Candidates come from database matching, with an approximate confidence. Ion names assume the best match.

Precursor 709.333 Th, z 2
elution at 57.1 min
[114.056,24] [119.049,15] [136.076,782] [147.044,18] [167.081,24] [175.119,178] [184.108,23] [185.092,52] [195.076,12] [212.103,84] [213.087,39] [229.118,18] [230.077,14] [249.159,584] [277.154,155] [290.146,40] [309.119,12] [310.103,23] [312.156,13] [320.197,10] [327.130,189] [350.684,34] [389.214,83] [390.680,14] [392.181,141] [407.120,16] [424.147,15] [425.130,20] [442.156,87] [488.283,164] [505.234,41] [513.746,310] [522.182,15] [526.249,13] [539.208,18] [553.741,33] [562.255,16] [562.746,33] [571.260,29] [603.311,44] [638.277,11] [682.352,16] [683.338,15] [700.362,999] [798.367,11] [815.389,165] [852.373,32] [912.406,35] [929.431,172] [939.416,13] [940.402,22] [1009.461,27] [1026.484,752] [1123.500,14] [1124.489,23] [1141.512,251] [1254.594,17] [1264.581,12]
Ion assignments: 175.119 y1; 290.146 y2; 389.214 y3; 488.283 y4; 603.311 y5; 700.362 y6; 350.684 y6^2; 815.389 y7; 929.431 y8; 1026.484 y9; 513.746 y9^2; 1141.512 y10; 571.260 y10^2; 1254.594 y11; 277.154 b2; 392.181 b3; 682.352 y6-18; 683.338 y6-17; 798.367 y7-17; 912.406 y8-17; 1009.461 y9-17; 505.234 y9-17^2; 1123.500 y10-18; 1124.489 y10-17; 562.255 y10-18^2; 562.746 y10-17^2; 249.159 a2; 184.108 PN-28 internal; 185.092 DP-28 internal; 212.103 PN internal; 213.087 DP internal; 229.118 LD internal; 230.077 ND internal; 312.156 PDV internal; 327.130 DPN internal; 442.156 DPND internal; 526.249 PDVVD internal; 539.208 PNDPD internal; 638.277 PNDPDV internal; 136.076 immonium Y
Best match: YLDPNDPDVVDR
Probability: 99%
Modified residues: none
Chemical formula: C61H92N16O23
Calculated monoisotopic mass: 1416.6521 Da
Explained intensity: 95%
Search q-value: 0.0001
Protein: Rod outer segment membrane protein 1 (ROM1, P52205)
Residues the ladder does not order: none

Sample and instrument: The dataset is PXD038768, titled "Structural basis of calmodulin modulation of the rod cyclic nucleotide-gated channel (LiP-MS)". The sample comes from Bos taurus. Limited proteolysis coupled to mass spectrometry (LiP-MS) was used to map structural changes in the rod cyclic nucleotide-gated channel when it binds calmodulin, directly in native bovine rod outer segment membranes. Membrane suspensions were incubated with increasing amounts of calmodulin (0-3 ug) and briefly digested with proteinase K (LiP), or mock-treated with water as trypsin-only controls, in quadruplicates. Conditions of this sample: material: rod outer segment membranes. Protein cleavage by trypsin. The mass spectrometer used was Orbitrap Exploris 480, with HCD as the fragmentation method.